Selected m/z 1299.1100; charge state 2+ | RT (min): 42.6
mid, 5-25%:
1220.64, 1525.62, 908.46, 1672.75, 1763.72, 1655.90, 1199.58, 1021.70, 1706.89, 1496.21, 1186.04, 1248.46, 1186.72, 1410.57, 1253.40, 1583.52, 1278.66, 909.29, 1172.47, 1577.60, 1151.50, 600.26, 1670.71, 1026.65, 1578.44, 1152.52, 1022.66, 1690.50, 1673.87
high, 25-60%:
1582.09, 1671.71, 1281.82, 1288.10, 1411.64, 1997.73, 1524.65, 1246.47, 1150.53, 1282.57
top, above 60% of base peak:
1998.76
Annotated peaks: 600.26 = b6, 908.46 = y7, 1021.70 = y8, 1022.66 = y8 iso1, 1150.53 = y9, 1151.50 = y9 iso1, 1186.04 = y20++, 1281.82 = y10, 1410.57 = y11, 1670.71 = y13, 1671.71 = b15-H2O, 1997.73 = y16
Ranking: {"VQGEDAPTEFLEMELTEFTWPK": 0.90}
Modified residues: none | Molecular formula: C118H173N25O39S | Precursor error: +0.4 ppm | Bond coverage: 8 of 21 | Protein match: Uncharacterized protein (B2M23_15005, A0AAC9W454) | Taxon: Eubacterium limosum | Order not shown by the fragments: V1-Q2, G3-A6, P7-E9, F10-L11, T16-K22

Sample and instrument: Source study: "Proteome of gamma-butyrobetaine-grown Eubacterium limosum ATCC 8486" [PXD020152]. Sample organism: Eubacterium limosum. Recorded for this sample: strain: ATCC 8486; genome: CP019962.1; material: cells; treatment: gamma-butyrobetaine as growth substrate; dose: 50 mM; medium: defined anaerobic low salt medium. The sample was digested using trypsin. Instrument = Orbitrap Fusion. Fragment tolerance: 0.5 m/z.